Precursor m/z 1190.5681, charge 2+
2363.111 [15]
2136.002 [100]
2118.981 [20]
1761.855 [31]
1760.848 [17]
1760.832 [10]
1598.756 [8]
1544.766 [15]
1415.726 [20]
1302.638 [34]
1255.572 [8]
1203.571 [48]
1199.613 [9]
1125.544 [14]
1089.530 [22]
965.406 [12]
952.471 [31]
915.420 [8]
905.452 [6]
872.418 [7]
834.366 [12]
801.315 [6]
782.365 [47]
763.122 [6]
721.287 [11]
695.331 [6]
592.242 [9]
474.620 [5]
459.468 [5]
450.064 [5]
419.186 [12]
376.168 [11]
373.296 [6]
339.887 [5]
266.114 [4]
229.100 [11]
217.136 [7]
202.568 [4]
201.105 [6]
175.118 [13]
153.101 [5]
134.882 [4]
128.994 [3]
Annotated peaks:
175.118	y1
419.186	y3
695.331	y5
782.365	y6
952.471	y8
1089.530	y9
1203.571	y10
1302.638	y11
1415.726	y12
1544.766	y13
1760.848	y15
2136.002	y18
965.406	b8
1598.756	b14
872.418	y15-NH3(2+)
2118.981	y18-NH3
217.136	a2
201.105	internal PM-CO
229.100	internal PM
376.168	internal PMF
592.242	internal PMFSE
721.287	internal PMFSEE
1761.855	y15 13C
Likeliest peptide: MLPMFSEELVNHAVSYLEDR
Certainty: 99%
Monoisotopic mass: 2379.1239 Da; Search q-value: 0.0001; Source protein: Type II NADH:quinone oxidoreductase (SAV0941, Q99VE0); Measured neutral mass: 2379.122 Da; Order not fixed by the main ion series: M1-L2, P3-F5, S6-E7, A13-V14, Y16-L17, E18-D19

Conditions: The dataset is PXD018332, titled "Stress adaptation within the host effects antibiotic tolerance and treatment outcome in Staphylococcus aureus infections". Organism of origin: Staphylococcus aureus. Recorded for this sample: extract: insoluble protein fraction, trypsin digest. The protease used was trypsin. Source instrument: Q Exactive.